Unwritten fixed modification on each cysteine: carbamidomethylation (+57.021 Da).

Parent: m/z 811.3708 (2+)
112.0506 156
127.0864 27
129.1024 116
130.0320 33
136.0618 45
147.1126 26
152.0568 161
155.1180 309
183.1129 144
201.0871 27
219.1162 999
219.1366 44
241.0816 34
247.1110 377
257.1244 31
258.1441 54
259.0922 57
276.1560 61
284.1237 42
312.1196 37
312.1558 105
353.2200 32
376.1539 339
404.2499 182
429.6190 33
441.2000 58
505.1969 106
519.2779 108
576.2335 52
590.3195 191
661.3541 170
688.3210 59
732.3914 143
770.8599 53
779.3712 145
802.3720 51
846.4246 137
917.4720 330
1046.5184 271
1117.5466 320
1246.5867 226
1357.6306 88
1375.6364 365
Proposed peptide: M[+15.9949]VEEAEANAAADKEK, probability 99%
Mods: oxidation on M1 | Monoisotopic mass: 1620.7301 Da | Precursor mass error: -1.9 ppm | Matched intensity: 85% | Backbone bonds with an ion: 13 of 14 | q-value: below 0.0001 | Source protein: Chaperone protein DnaK (dnaK, G9FI63) | Location: 509-523 | Taxon: Phaeocystis antarctica | Order taken from the database: M1-V2
Labelled peaks: 129.10 [y1-H2O] | 147.11 [y1] | 183.11 [b2-CH4SO] | 201.09 [int EA] | 219.12 [a2] | 241.08 [int EE-H2O] | 247.11 [b2] | 257.12 [int ANA] | 258.14 [y2-H2O] | 259.09 [int EE] | 276.16 [y2] | 312.16 [b3-CH4SO] | 376.15 [b3] | 404.25 [y3] | 441.20 [b4-CH4SO] | 505.20 [b4] | 519.28 [y4] | 576.23 [b5] | 590.32 [y5] | 661.35 [y6] | 688.32 [y13++] | 732.39 [y7] | 779.37 [precursor-CH4SO++] | 802.37 [precursor-H2O++] | 846.42 [y8] | 917.47 [y9] | 1046.52 [y10] | 1117.55 [y11] | 1246.59 [y12] | 1357.63 [y13-H2O] | 1375.64 [y13]

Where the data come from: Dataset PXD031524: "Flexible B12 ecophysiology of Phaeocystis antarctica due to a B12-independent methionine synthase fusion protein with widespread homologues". The sample was taken from Phaeocystis antarctica. Proteolysis was carried out with trypsin. Instrument = Q Exactive.